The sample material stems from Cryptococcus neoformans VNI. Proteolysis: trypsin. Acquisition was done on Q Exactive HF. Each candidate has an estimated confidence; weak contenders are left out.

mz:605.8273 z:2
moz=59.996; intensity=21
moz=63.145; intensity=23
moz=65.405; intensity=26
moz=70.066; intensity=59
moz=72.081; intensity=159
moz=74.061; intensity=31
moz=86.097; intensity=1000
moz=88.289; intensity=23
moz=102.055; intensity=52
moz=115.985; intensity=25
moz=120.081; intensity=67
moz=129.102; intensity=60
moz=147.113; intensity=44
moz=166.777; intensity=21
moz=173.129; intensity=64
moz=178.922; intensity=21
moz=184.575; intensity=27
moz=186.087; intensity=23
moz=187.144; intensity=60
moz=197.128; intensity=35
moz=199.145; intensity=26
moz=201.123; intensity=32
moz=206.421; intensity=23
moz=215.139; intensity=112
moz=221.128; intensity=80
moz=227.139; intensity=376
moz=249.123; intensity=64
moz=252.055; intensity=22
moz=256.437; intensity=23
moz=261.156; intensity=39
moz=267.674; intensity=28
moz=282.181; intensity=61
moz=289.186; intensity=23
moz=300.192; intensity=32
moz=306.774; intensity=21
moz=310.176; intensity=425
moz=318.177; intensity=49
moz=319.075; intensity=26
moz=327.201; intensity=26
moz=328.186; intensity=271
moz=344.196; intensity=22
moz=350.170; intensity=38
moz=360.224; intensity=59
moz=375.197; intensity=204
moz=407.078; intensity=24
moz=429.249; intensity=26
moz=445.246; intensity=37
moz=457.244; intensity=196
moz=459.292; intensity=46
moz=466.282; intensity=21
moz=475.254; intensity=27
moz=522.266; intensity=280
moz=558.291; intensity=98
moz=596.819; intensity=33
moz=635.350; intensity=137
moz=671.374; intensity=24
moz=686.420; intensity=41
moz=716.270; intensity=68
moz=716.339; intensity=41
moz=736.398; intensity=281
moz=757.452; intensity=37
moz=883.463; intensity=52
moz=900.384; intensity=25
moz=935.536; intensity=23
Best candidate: [Acetyl]-ALTFTIFGGGGK (confident, 99%)
Formula: C57H87N13O16; Precursor mass error: +0.6 ppm; Bonds covered: 9 of 11; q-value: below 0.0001; Protein match: NAD(P)-binding domain-containing protein (CNAG_00932, J9VL37); Residues: 2-13; Species: Cryptococcus neoformans; Precursor neutral mass: 1209.640 Da
Identified fragments:
moz=59.996; intensity=21; ann=?
moz=63.145; intensity=23; ann=?
moz=65.405; intensity=26; ann=?
moz=70.066; intensity=59; ann=?
moz=72.081; intensity=159; ann=?
moz=74.061; intensity=31; ann=immonium T
moz=86.097; intensity=1000; ann=immonium L/I
moz=88.289; intensity=23; ann=?
moz=102.055; intensity=52; ann=?
moz=115.985; intensity=25; ann=?
moz=120.081; intensity=67; ann=immonium F
moz=129.102; intensity=60; ann=y1-H2O
moz=147.113; intensity=44; ann=y1
moz=166.777; intensity=21; ann=?
moz=173.129; intensity=64; ann=?
moz=178.922; intensity=21; ann=?
moz=184.575; intensity=27; ann=?
moz=186.087; intensity=23; ann=?
moz=187.144; intensity=60; ann=internal-LT-CO
moz=197.128; intensity=35; ann=internal-LT-H2O
moz=199.145; intensity=26; ann=a2
moz=201.123; intensity=32; ann=?
moz=206.421; intensity=23; ann=?
moz=215.139; intensity=112; ann=internal-LT
moz=221.128; intensity=80; ann=internal-TF-CO
moz=227.139; intensity=376; ann=b2
moz=249.123; intensity=64; ann=internal-TF
moz=252.055; intensity=22; ann=?
moz=256.437; intensity=23; ann=?
moz=261.156; intensity=39; ann=y3
moz=267.674; intensity=28; ann=?
moz=282.181; intensity=61; ann=?
moz=289.186; intensity=23; ann=?
moz=300.192; intensity=32; ann=a3
moz=306.774; intensity=21; ann=?
moz=310.176; intensity=425; ann=b3-H2O
moz=318.177; intensity=49; ann=y4
moz=319.075; intensity=26; ann=?
moz=327.201; intensity=26; ann=?
moz=328.186; intensity=271; ann=b3
moz=344.196; intensity=22; ann=?
moz=350.170; intensity=38; ann=internal-TFT
moz=360.224; intensity=59; ann=?
moz=375.197; intensity=204; ann=y5
moz=407.078; intensity=24; ann=?
moz=429.249; intensity=26; ann=?
moz=445.246; intensity=37; ann=?
moz=457.244; intensity=196; ann=b4-H2O
moz=459.292; intensity=46; ann=?
moz=466.282; intensity=21; ann=?
moz=475.254; intensity=27; ann=b4
moz=522.266; intensity=280; ann=y6
moz=558.291; intensity=98; ann=b5-H2O
moz=596.819; intensity=33; ann=precursor-H2O++
moz=635.350; intensity=137; ann=y7
moz=671.374; intensity=24; ann=b6-H2O
moz=686.420; intensity=41; ann=?
moz=716.270; intensity=68; ann=?
moz=716.339; intensity=41; ann=?
moz=736.398; intensity=281; ann=y8
moz=757.452; intensity=37; ann=?
moz=883.463; intensity=52; ann=y9
moz=900.384; intensity=25; ann=?
moz=935.536; intensity=23; ann=?
Probable co-eluting peptide: GWKETEESLANLVAAAK (3+, m/z 606.32): y3 289.19, y4 360.22, y5 459.29, y7 686.42, y8 757.45